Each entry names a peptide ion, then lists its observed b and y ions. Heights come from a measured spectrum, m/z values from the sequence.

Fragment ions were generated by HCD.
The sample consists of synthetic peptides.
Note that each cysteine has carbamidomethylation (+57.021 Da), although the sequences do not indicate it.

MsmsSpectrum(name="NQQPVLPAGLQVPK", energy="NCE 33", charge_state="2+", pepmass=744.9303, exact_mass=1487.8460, peakList=[(147.113, 3, "y1"), (243.109, 100, "b2"), (244.166, 31, "y2"), (343.234, 5, "y3"), (371.167, 63, "b3"), (405.248, 7, "y8 2+"), (461.790, 3, "y9 2+"), (471.293, 6, "y4"), (511.324, 1, "y10 2+"), (559.850, 3, "y11 2+"), (584.377, 3, "y5"), (641.398, 7, "y6"), (680.373, 4, "b6"), (712.435, 3, "y7"), (809.488, 77, "y8"), (922.572, 18, "y9"), (1021.640, 5, "y10"), (1118.693, 89, "y11"), (1146.627, 1, "b11"), (1246.752, 4, "y12")])

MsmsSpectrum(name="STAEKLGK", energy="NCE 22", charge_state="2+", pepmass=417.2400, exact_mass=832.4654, peakList=[(147.113, 11, "y1"), (189.087, 40, "b2"), (204.134, 4, "y2"), (315.676, 3, "b6 2+"), (317.218, 3, "y3"), (323.200, 13, "y6 2+"), (373.724, 29, "y7 2+"), (389.167, 3, "b4"), (445.313, 9, "y4"), (574.356, 18, "y5"), (630.346, 85, "b6"), (645.393, 100, "y6"), (687.367, 3, "b7"), (746.441, 3, "y7")])

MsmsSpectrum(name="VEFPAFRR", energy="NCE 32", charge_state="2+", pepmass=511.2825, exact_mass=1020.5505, peakList=[(175.119, 31, "y1"), (229.118, 48, "b2"), (323.693, 41, "y5 2+"), (331.220, 1, "y2"), (376.187, 4, "b3"), (397.227, 100, "y6 2+"), (424.227, 1, "b7 2+"), (461.748, 12, "y7 2+"), (478.288, 2, "y3"), (549.326, 3, "y4"), (646.378, 24, "y5"), (793.447, 9, "y6"), (847.446, 6, "b7"), (922.489, 3, "y7")])